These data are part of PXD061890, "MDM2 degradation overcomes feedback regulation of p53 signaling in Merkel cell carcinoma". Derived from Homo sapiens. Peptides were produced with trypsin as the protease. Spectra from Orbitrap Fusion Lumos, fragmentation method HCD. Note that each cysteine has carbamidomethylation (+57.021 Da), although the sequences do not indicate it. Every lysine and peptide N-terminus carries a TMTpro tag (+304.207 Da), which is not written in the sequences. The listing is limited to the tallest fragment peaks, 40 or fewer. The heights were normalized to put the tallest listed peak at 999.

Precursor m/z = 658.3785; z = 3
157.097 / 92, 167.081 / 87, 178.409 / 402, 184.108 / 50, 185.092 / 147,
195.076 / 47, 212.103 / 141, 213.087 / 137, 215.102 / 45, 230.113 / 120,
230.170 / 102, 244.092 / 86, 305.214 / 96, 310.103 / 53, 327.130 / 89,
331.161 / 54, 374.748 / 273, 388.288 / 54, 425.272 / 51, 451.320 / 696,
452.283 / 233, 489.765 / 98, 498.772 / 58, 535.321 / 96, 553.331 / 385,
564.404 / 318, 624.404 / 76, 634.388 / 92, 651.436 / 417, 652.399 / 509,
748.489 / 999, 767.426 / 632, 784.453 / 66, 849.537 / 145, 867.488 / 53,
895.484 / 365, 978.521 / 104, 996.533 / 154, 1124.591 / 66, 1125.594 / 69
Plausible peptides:
#1 FTVDQTQTPSLK, very high
Elemental formula: C76[13C]14H147N17[15N]4O27
Error: +0.5 ppm
Intensity explained: 85%
Cleavages seen: 11 of 11
Protein: CLIP-associating protein 2 (CLASP2, O75122)
Residues: 780-791
Observed mass: 1972.114 Da
Residues the ladder does not order: none
What each peak is:
451.320: y1
564.404: y2
651.436: y3
748.489: y4
374.748: y4^2
849.537: y5
425.272: y5^2
452.283: b1
553.331: b2
652.399: b3
767.426: b4
895.484: b5
996.533: b6
1124.591: b7
535.321: b2-H2O
634.388: b3-H2O
978.521: b6-H2O
624.404: a3
867.488: a5
157.097: int(PS-CO)
167.081: int(PS-H2O)
185.092: int(PS)
212.103: int(QT-H2O)
215.102: int(VD)
230.113: int(QT)
244.092: int(DQ)
331.161: int(TQT)
305.214: tag ion
1125.594: b7 isotope